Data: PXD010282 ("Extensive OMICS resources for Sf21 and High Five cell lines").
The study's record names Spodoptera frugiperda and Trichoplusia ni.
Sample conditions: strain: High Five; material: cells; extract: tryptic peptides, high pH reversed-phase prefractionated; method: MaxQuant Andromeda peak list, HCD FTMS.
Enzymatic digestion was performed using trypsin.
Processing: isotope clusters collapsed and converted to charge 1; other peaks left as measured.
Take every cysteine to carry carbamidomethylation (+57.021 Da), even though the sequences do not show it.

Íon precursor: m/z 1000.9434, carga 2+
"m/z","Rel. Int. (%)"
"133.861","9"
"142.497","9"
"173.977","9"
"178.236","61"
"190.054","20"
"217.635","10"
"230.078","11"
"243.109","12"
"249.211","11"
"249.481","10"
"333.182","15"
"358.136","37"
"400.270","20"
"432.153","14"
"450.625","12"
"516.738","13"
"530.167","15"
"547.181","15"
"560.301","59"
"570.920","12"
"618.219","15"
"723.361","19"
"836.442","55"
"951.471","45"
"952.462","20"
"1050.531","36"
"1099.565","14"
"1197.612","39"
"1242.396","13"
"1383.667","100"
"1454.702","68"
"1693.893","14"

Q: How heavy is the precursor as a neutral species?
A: A neutral mass of 1999.872 Da follows from (m/z − 1.00728) × 2.

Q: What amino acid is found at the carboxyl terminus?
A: Lysine, K.

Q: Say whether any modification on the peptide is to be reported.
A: Yes. Modification list: acetylation on the N-terminus and oxidation on M1.

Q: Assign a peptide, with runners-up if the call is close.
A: (ac)-M(ox)QNDAGEFVDLYCPRK
Estimated confidence: near certain

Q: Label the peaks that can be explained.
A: y3 (400.270), y4 (560.301), y5 (723.361), y6 (836.442), y7 (951.471), y8 (1050.531), y9 (1197.612), y11 (1383.667), y12 (1454.702), b1 (190.054), b3 (432.153), b4 (547.181), b5 (618.219), ND internal (230.078), QN internal (243.109), QND internal (358.136)

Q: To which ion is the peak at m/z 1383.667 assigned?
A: That's y11 at m/z 1383.667, in other words the last 11 residues (GEFVDLYCPRK), charge 1+.

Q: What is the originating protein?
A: Small ribosomal subunit protein eS21 (RpS21, Q962Q8, Spodoptera frugiperda), residues 1 to 16; number of other genes with the same peptide: 2.

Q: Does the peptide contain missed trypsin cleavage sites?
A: 1 found, after R15.